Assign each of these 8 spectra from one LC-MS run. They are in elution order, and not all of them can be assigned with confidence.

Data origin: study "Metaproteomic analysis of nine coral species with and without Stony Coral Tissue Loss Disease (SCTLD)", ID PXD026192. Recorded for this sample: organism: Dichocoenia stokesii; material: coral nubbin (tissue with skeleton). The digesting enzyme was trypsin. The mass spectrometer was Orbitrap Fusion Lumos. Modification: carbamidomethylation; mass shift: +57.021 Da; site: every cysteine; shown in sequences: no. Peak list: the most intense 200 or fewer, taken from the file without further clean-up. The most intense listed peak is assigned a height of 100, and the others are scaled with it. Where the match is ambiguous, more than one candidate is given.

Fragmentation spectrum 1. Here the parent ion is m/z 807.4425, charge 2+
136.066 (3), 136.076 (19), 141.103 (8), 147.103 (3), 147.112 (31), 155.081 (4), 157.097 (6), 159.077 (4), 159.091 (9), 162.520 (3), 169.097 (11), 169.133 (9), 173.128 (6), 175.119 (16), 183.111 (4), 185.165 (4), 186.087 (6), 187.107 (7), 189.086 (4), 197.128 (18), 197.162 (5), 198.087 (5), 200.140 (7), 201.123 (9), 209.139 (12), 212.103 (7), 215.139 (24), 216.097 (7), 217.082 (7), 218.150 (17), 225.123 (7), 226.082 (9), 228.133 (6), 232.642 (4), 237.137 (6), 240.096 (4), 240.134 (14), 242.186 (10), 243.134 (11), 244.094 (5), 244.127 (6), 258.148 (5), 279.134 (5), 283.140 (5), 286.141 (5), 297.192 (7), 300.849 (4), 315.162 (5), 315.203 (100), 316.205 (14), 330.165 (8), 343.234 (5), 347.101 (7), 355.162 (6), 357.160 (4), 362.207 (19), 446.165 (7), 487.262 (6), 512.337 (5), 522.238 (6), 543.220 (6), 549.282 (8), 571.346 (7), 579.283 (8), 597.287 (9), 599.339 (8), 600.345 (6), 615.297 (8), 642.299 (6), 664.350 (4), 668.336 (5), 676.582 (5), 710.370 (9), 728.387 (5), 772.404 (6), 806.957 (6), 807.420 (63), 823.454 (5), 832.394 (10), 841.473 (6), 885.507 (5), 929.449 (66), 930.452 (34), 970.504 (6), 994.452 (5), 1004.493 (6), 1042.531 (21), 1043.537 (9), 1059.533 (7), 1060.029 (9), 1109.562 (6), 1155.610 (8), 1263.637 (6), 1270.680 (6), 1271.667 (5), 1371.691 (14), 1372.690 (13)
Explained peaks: 175.119 = y1 +R, 549.282 = y4 +WTS, 832.394 = y7 +PGE, 929.449 = y8 +P, 1042.531 = y9 +L, 1155.610 = y10 +I, 1371.691 = y12 +TD, 242.186 = b2 +LK, 343.234 = b3 +T, 571.346 = b5 +DI, 330.165 = internal TDI, 159.091 = immonium W, 930.452 = y8 iso1, 1043.537 = y9 iso1, 1372.690 = y12 iso1
Potential peptides:
1) LKTDILPPGEWTSR via the M+1 peak (0.99)
Elemental formula: C73H117N19O22
Observed mass: 1612.870 Da (M+1 peak)

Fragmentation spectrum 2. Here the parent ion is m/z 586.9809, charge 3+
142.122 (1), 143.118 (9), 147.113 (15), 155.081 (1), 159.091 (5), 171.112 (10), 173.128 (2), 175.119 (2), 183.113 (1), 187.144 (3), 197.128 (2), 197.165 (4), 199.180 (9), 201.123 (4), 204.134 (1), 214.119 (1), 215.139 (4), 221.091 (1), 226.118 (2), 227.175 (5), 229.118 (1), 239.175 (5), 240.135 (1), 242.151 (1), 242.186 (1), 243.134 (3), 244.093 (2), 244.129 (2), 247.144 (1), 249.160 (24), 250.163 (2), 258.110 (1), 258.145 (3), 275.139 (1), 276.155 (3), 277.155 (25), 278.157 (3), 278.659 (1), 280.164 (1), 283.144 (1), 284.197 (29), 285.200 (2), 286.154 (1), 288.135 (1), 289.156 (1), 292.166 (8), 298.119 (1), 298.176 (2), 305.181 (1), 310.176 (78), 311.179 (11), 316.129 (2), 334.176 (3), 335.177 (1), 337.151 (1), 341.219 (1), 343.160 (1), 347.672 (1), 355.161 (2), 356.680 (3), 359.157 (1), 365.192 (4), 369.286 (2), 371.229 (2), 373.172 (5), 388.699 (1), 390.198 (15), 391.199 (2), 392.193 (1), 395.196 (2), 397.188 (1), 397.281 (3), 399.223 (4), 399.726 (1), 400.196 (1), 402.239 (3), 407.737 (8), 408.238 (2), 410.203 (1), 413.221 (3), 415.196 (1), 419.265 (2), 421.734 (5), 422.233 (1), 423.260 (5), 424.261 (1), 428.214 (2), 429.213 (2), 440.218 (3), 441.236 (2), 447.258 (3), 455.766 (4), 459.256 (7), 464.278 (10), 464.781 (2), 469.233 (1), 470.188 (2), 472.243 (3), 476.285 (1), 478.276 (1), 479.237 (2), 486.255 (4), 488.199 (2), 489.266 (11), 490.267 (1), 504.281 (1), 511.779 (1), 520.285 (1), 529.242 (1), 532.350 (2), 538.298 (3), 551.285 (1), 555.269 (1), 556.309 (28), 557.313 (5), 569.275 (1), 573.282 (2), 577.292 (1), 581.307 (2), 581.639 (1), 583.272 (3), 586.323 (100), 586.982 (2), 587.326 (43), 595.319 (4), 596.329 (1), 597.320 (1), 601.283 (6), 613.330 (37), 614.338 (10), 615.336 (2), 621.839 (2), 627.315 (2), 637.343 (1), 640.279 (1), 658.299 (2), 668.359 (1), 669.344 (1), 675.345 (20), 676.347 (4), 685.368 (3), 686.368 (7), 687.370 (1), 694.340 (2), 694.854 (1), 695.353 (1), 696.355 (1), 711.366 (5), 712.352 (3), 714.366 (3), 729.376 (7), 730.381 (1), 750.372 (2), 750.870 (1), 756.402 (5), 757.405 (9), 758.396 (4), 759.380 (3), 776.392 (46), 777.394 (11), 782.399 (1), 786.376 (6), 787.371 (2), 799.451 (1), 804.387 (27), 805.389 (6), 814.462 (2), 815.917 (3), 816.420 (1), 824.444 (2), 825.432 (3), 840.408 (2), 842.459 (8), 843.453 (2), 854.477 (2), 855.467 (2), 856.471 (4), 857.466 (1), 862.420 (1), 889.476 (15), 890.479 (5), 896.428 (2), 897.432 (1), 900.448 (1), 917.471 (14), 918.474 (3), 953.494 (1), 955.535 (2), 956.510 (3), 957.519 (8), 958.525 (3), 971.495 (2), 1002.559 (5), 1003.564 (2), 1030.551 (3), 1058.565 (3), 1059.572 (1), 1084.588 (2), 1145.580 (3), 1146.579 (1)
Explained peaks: nothing assigned
Potential peptides: no peptide assigned
Observed mass: 1757.921 Da

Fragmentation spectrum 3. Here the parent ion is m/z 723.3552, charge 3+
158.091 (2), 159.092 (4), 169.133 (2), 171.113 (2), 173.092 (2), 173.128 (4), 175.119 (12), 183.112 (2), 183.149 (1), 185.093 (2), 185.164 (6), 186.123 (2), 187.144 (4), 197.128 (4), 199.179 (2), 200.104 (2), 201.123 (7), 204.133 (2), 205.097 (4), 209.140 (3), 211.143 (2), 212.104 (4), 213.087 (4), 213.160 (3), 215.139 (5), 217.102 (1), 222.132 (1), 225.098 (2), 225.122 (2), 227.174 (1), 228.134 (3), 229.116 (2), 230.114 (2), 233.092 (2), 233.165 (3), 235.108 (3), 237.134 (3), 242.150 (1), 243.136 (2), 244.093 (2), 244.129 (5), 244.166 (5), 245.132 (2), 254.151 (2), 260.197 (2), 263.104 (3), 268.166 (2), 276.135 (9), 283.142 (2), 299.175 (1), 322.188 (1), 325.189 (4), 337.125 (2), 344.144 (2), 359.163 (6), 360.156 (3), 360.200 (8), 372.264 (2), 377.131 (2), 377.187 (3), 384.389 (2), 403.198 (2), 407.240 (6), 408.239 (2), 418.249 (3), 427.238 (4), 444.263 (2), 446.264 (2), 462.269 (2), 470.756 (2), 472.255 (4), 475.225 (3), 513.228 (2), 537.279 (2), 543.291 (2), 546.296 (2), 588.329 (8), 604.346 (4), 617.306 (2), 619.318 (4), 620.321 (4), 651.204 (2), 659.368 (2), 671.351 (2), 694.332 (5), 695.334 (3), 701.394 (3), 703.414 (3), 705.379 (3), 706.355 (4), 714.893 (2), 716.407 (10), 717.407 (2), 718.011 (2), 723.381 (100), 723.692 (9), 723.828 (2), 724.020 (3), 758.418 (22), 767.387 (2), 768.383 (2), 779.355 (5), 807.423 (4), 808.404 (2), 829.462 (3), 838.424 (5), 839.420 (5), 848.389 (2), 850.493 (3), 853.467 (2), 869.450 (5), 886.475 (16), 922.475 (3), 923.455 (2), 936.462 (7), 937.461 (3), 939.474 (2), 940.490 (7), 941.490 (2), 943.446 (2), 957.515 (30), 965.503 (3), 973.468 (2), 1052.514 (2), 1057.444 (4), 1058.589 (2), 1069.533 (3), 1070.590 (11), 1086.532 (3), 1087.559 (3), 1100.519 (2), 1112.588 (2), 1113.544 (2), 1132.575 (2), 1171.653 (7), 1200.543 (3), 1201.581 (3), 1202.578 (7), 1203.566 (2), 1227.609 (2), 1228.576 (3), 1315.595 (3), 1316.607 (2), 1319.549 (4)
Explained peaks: 175.119 = y1 +R, 716.407 = y7, 853.467 = y8 +H, 427.238 = y8^2+, 940.490 = y9 +S, 470.756 = y9^2+, 1069.533 = y10 +E, 694.332 = b6, 807.423 = b7 +L, 936.462 = b8 +E, 1228.576 = b10 +YE, 1315.595 = b11 +S, 158.091 = y1-NH3, 922.475 = y9-H2O, 923.455 = y9-NH3, 1052.514 = y10-NH3, 838.424 = y15-NH3^2+, 695.334 = b6 iso1, 717.407 = y7 iso1, 937.461 = b8 iso1, 941.490 = y9 iso1, 1316.607 = b11 iso1
Potential peptides:
1) N(+0.98)RGFAFLEYESHQAASLAR (0.85)
Elemental formula: C96H142N28O30
Precursor mass error: -0.4 ppm
Observed mass: 2167.044 Da

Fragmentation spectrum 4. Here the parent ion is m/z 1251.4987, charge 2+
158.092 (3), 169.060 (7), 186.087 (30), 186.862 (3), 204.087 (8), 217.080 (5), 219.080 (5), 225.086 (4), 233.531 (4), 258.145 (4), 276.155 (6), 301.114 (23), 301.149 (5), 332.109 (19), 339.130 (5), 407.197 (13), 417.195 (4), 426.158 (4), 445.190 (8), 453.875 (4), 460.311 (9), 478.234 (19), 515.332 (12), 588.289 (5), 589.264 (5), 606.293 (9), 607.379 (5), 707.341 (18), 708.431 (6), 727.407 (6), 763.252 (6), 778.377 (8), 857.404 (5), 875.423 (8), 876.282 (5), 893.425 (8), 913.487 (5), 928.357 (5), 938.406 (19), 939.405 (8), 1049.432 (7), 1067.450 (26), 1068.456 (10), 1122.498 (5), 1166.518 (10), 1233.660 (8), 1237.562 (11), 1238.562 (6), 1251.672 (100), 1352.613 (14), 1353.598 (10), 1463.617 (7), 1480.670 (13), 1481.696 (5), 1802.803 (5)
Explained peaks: nothing assigned
Potential peptides: no confident match
Observed mass: 2500.983 Da

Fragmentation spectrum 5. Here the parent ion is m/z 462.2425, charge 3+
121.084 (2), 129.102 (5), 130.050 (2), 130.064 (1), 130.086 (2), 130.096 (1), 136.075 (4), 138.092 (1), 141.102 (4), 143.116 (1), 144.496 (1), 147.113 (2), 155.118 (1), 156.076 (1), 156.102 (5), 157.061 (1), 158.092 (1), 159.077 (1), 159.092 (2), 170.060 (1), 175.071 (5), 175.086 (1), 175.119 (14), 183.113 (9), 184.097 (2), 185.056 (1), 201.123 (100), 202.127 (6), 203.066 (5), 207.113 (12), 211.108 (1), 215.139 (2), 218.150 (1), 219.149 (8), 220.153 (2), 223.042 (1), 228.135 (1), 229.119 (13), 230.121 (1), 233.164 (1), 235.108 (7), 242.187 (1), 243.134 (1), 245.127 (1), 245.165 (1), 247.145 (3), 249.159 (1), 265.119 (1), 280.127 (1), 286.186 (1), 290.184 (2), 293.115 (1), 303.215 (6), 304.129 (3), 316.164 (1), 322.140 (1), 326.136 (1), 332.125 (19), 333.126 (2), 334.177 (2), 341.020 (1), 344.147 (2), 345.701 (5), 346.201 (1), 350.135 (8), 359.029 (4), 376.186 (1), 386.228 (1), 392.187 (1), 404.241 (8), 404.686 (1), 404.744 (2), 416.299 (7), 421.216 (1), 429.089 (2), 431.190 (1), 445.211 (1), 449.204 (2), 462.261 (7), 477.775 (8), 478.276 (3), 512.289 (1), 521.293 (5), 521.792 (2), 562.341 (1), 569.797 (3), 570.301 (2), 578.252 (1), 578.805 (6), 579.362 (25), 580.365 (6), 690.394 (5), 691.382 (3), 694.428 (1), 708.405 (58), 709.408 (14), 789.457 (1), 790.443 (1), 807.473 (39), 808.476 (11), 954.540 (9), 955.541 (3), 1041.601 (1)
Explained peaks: nothing assigned
Potential peptides: no confident match
Observed mass: 1383.706 Da

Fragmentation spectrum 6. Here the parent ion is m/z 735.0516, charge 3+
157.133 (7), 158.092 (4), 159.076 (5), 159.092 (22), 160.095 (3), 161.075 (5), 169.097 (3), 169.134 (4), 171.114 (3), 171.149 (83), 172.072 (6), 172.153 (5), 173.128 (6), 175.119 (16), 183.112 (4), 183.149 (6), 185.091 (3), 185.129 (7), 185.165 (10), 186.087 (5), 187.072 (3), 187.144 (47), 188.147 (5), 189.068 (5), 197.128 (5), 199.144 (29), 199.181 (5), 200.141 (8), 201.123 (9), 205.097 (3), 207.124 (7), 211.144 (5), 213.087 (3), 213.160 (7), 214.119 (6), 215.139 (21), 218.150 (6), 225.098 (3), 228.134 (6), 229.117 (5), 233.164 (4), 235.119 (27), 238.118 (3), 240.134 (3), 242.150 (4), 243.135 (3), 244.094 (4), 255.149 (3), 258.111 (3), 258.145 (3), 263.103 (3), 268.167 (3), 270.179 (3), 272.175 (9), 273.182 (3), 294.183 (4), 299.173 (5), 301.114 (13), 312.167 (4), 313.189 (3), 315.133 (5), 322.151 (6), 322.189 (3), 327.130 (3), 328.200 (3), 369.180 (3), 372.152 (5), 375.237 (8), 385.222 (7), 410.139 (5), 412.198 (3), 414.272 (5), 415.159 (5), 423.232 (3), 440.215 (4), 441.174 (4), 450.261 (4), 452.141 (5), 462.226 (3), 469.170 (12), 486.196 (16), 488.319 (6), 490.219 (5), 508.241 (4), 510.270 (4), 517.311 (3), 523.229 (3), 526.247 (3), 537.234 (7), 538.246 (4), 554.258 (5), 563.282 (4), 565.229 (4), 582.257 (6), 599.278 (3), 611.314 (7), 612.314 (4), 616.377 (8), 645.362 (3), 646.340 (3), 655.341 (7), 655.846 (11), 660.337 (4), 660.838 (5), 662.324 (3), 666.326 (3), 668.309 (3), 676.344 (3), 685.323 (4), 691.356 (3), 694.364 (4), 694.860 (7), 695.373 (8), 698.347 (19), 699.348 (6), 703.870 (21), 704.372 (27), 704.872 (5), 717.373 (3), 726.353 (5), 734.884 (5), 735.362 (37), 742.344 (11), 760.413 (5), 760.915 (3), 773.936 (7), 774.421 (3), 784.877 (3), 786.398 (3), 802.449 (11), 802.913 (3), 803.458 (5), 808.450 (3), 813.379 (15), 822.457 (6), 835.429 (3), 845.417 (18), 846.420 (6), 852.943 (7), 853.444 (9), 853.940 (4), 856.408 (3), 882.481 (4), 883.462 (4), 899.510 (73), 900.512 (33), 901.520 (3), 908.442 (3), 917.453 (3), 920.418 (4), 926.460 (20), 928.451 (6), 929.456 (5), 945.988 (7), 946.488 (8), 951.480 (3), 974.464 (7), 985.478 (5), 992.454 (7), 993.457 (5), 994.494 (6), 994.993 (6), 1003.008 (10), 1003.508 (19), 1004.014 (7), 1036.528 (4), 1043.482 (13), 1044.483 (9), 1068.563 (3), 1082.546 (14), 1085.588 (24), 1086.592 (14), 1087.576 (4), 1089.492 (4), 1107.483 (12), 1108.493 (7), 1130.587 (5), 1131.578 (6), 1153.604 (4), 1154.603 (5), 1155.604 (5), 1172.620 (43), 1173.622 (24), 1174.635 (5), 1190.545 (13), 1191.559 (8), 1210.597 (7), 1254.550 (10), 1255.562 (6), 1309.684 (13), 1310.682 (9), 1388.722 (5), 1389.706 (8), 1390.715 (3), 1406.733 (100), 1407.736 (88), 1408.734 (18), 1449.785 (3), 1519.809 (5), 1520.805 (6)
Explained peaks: 175.119 = y1 +R, 375.237 = y3 +SL, 488.319 = y4 +I, 616.377 = y5 +Q, 802.449 = y6 +W, 899.510 = y7 +P, 450.261 = y7^2+, 1085.588 = y8 +W, 1172.620 = y9 +S, 1309.684 = y10 +H, 655.341 = y10^2+, 1406.733 = y11 +P, 703.870 = y11^2+, 1519.809 = y12 +L, 760.413 = y12^2+, 945.988 = y16^2+, 1003.008 = y17^2+ +N, 199.144 = b2 +VV, 313.189 = b3 +N, 158.092 = y1-NH3, 882.481 = y7-NH3, 1068.563 = y8-NH3, 1154.603 = y9-H2O, 1155.604 = y9-NH3, 646.340 = y10-H2O^2+, 1388.722 = y11-H2O, 1389.706 = y11-NH3, 694.860 = y11-H2O^2+, 994.494 = y17-NH3^2+, 666.326 = b7-H2O, 171.149 = a2, 157.133 = internal AL-CO, 159.076 = internal GE-CO, 172.072 = internal NG, 173.128 = internal IS-CO, 183.112 = internal IS-H2O, 183.149 = internal LP-CO, 185.129 = internal AL, 186.087 = internal NA, 187.072 = internal GE, 201.123 = internal IS, 207.124 = internal PH-CO, 211.144 = internal LP, 214.119 = internal VN, 225.098 = internal HS, 235.119 = internal PH, 242.150 = internal QI, 244.094 = internal EN, 299.173 = internal NAL, 301.114 = internal NGE, 315.133 = internal ENA, 322.151 = internal PHS, 372.152 = internal GENA, 412.198 = internal PWQ, 415.159 = internal NGEN, 612.314 = internal PWQIS, 159.092 = immonium W, 160.095 = immonium W iso1, 172.153 = a2 iso1, 704.372 = y11^2+ iso1, 704.872 = y11^2+ iso2, 760.915 = y12^2+ iso1, 803.458 = y6 iso1, 900.512 = y7 iso1, 901.520 = y7 iso2, 946.488 = y16^2+ iso1, 994.993 = y17-NH3^2+ iso1, 1003.508 = y17^2+ iso1, 1004.014 = y17^2+ iso2, 1086.592 = y8 iso1, 1173.622 = y9 iso1, 1174.635 = y9 iso2, 1310.682 = y10 iso1, 1390.715 = y11-NH3 iso1, 1407.736 = y11 iso1, 1408.734 = y11 iso2, 1520.805 = y12 iso1
Potential peptides:
1) VVNGENALPHSWPWQISLR (0.75)
Observed mass: 2202.133 Da

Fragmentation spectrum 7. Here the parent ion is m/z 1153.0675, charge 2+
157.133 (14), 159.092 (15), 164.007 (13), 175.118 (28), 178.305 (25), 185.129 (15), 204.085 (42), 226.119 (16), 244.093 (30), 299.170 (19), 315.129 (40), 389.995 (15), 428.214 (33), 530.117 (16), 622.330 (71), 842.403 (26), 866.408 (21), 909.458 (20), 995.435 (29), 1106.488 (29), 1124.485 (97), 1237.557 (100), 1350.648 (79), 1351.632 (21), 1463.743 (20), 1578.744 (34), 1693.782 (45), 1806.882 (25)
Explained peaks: 175.118 = y1 +R, 622.330 = y5, 866.408 = y7 +ED, 995.435 = y8 +E, 1124.485 = y9 +E, 1237.557 = y10 +I, 1350.648 = y11 +L, 1463.743 = y12 +L, 1578.744 = y13 +D, 1693.782 = y14 +N(+0.98), 1806.882 = y15 +L, 185.129 = b2 +AI, 299.170 = b3 +N, 428.214 = b4 +E, 842.403 = b8, 1106.488 = y9-H2O, 157.133 = a2, 244.093 = internal NE, 315.129 = internal NEA
Potential peptides:
1) AINEALN(+0.98)DLLIEEEDYNGLR (0.99)
Elemental formula: C99H157N25O38
Precursor mass error: +3.6 ppm
Observed mass: 2304.120 Da

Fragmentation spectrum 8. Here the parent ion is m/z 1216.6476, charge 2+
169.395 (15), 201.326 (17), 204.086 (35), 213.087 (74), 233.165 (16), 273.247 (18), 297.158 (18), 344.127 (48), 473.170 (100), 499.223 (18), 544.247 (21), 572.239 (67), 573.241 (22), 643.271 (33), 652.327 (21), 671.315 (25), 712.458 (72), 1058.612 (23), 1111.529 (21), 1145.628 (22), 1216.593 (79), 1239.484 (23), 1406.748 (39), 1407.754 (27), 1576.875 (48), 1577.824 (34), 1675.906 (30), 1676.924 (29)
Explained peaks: 712.458 = y6, 1058.612 = y10, 1145.628 = y11 +S, 1406.748 = y13 +NF, 1576.875 = y15 +GL, 1675.906 = y16 +V, 344.127 = internal PDM, 473.170 = internal PDME, 572.239 = internal PDMEV, 573.241 = internal PDMEV iso1, 1407.754 = y13 iso1, 1676.924 = y16 iso1
Potential peptides:
1) ALPDMEVVGLNFSSATSPELLLK via the M+1 peak (0.90)
Elemental formula: C109H179N25O35S
Observed mass: 2431.281 Da (M+1 peak)